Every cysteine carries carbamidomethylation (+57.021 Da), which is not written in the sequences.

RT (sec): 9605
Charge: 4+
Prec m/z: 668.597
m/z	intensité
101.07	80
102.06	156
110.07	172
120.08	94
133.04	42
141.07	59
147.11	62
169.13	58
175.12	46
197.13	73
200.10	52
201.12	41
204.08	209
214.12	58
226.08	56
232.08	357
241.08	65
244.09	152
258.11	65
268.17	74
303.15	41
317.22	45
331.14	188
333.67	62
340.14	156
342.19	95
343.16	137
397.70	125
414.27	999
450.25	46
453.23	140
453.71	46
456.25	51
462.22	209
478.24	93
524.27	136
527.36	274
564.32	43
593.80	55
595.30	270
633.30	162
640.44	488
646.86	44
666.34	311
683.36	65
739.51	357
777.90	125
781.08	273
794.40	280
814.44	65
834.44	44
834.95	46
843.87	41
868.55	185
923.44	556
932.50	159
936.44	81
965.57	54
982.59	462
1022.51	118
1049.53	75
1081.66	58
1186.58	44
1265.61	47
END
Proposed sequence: CAVPVGSHPVLPTGIHLQEDFLER (0.90)
Bonds covered: 10 of 23; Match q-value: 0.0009; Order taken from the database: C1-A2, P4-V10, P12-I15, E19-D20, F21-E23
Ion assignments: y1 at 175.12; y4 at 564.32; y7 at 936.44; y8 at 1049.53; y9 at 1186.58; y9^2 at 593.80; y13^2 at 777.90; y14^2 at 834.44; y21^3 at 781.08; b2 at 232.08; b3 at 331.14; b18^2 at 932.50; a1 at 133.04; a2 at 204.08; a3 at 303.15; int AVP at 268.17; int PVGSH at 478.24; Imm-Q at 101.07; Imm-E at 102.06; Imm-H at 110.07; Imm-F at 120.08

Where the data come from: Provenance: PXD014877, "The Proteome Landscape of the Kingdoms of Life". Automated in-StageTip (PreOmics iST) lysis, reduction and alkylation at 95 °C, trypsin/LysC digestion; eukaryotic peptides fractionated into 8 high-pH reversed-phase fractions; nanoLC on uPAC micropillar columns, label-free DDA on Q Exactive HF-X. Sample details: organism: Gallus gallus; fraction: high-pH fraction 7. The proteins were cleaved with trypsin. Fragmented by HCD.